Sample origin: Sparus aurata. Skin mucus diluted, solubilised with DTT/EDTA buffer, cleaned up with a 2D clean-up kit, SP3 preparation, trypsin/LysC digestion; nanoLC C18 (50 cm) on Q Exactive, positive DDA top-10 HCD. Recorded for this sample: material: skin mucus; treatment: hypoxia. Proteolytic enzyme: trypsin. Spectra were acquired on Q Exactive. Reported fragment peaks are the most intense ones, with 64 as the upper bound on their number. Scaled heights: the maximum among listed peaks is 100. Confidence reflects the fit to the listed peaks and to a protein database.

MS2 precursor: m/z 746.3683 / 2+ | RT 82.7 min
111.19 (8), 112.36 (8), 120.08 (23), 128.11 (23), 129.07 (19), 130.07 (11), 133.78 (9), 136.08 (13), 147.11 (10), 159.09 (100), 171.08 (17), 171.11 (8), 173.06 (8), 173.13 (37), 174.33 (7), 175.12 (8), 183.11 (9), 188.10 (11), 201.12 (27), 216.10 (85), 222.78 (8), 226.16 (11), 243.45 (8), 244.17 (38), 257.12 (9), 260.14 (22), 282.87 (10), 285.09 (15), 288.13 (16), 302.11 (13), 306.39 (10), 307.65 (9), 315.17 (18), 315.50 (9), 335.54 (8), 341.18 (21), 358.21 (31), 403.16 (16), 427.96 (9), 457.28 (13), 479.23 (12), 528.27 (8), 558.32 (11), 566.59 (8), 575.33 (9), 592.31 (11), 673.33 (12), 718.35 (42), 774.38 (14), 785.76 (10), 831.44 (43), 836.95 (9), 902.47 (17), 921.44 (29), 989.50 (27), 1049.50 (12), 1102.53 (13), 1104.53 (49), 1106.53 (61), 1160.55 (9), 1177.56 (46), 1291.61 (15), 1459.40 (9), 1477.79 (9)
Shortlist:
1) TNVAGQFTYFSTR: near certain, 98%
Elemental formula: C67H98N18O21 | Calculated mass: 1490.7154 Da | Explained intensity: 31% | Protein match: Prostaglandin D2 synthase a (ptgdsa, A0A671W9T9) | Position in protein: 92-104 | Protein's organism: Sparus aurata | Neutral mass: 1490.722 Da | Order not fixed by the main ion series: T1-N2, Y9-T12
Explained peaks: y1 +R 175.12, y5 673.33, y6 +T 774.38, y7 +F 921.44, y8 +Q 1049.50, y9 +G 1106.53, y10 +A 1177.56, b2 +TN 216.10, b3 +V 315.17, b7 718.35, a2 188.10, AGQ internal 257.12, F immonium 120.08, Y immonium 136.08
Further peaks fit a co-eluting peptide: VTWDSALC(+57.02)TVNPK, charge 2, m/z 745.87; its peaks: y1 147.11, b2 201.12, y2 244.17, y3 358.21, y4 457.28, y5 558.32, y7 831.44, y8 902.47, y9 989.50, y10 1104.53